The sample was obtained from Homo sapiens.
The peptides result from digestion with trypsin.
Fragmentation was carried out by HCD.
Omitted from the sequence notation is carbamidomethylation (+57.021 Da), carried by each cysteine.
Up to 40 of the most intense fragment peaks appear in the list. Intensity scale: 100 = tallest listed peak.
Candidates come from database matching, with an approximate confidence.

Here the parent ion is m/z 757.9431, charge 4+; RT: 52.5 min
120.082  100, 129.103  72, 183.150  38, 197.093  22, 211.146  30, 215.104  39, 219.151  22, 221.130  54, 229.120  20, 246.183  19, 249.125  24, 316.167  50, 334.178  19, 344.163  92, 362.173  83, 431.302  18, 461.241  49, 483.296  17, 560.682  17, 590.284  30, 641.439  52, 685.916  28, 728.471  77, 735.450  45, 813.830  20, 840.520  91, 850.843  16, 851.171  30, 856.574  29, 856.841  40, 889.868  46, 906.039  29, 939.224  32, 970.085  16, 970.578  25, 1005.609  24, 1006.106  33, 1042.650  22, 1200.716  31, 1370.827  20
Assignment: [+42.0106]-ATFVELSTKAKMPIVGLGTWKSPLGKVK
Est. probability: 0.99
Close rivals: -
Modified residues: acetylation on the N-terminus
Chemical formula: C141H234N34O37S
Matched intensity: 89%
Source protein: Aldo-keto reductase family 1 member B10 (AKR1B10, O60218)
Position in protein: 2-29
Neutral mass: 3027.743 Da
Residues whose order the peaks leave open: A1-T2, L6-K9, P13-I14, G16-L17, G18-T19, P23-L24, G25-K26, V27-K28
Annotation: 120.082 -> immonium F | 129.103 -> y1-18 | 183.150 -> internal-PI-28 | 197.093 -> b2-18 | 211.146 -> internal-PI | 215.104 -> b2 | 221.130 -> internal-TF-28 | 229.120 -> internal-VE | 246.183 -> y2 | 249.125 -> internal-TF | 334.178 -> a3 | 344.163 -> b3-18 | 362.173 -> b3 | 431.302 -> y4 | 461.241 -> b4 | 560.682 -> y16(3+) | 590.284 -> b5 | 641.439 -> y6 | 685.916 -> y13(2+) | 728.471 -> y7 | 735.450 -> y14(2+) | 813.830 -> y23(3+) | 840.520 -> y16(2+) | 856.574 -> y8 | 856.841 -> y24(3+) | 889.868 -> y25(3+) | 906.039 -> y17(2+) | 970.085 -> y18(2+) | 970.578 -> y18(2+) 13C | 1005.609 -> y19(2+) | 1006.106 -> y19(2+) 13C | 1042.650 -> y9 | 1200.716 -> y11 | 1370.827 -> y13